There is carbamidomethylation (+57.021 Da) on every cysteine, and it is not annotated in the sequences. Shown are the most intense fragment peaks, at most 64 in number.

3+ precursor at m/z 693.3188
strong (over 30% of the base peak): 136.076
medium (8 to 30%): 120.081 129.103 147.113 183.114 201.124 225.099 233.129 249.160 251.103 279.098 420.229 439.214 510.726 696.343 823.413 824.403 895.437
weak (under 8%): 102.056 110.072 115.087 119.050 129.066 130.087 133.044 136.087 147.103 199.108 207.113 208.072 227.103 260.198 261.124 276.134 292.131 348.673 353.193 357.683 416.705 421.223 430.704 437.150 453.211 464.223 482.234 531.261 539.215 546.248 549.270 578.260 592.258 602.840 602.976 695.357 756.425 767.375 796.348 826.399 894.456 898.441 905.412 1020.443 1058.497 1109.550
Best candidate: SHKEPYYDYAGAFQ(deam)CLK
ID confidence: high, 98%
Calculated mass: 2076.9251 Da
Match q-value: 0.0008
Precursor neutral mass: 2076.935 Da
Order taken from the database: S1-H2, P5-Y7
Marked peaks:
102.056,Imm-E
110.072,Imm-H
120.081,Imm-F
129.066,internal-AG
129.103,y1-H2O
130.087,y1-NH3
133.044,Imm-C(cam)
136.076,Imm-Y
147.113,y1
199.108,internal-EP-CO
225.099,b2
227.103,internal-EP
233.129,internal-PY-CO
251.103,internal-YD-CO
260.198,y2
261.124,internal-PY
276.134,internal-GAF
279.098,internal-YD
292.131,internal-YAG
348.673,y5(2+)
353.193,b3
420.229,y3
437.150,internal-FQ(deam)C
453.211,b7(2+)
464.223,b4-H2O
482.234,b4
510.726,b8(2+)
531.261,y4-H2O
539.215,internal-PYYD
549.270,y4
578.260,y10-H2O(2+)
592.258,b9(2+)
696.343,y5
767.375,y6
824.403,y7
895.437,y8
905.412,b7
1020.443,b8
1058.497,y9

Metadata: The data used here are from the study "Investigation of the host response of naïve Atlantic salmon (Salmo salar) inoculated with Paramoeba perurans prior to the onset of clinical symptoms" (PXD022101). The sample analysed here came from Salmo salar. Sample conditions: material: blood serum. Proteins were digested with trypsin. Spectra were acquired by HCD fragmentation; the instrument was Q Exactive.